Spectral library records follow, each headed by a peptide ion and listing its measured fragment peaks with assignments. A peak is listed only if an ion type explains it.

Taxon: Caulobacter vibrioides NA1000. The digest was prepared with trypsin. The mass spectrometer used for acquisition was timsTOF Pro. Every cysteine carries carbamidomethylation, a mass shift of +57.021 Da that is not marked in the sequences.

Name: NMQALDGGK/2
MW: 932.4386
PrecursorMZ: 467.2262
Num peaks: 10
261.155 17 y(3)
356.143 8 b(3)-H2O
374.151 22 b(3)
376.184 13 y(4)
428.162 8 b(4)-NH3
489.271 22 y(5)
560.307 100 y(6)
670.364 8 y(7)-H2O
671.334 40 y(7)-NH3
688.362 64 y(7)
How sure: very strong, 99%

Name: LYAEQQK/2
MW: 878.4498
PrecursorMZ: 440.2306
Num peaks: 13
249.157 10 a(2)
258.144 11 y(2)-NH3
275.174 7 y(2)
329.143 7 internal AEQ
385.219 21 y(3)-H2O
492.211 10 internal YAEQ
514.265 7 y(4)-H2O
515.250 8 y(4)-NH3
532.274 24 y(4)
586.275 4 y(5)-NH3
603.309 100 y(5)
749.348 9 y(6)-NH3
766.373 83 y(6)
How sure: very strong, 99%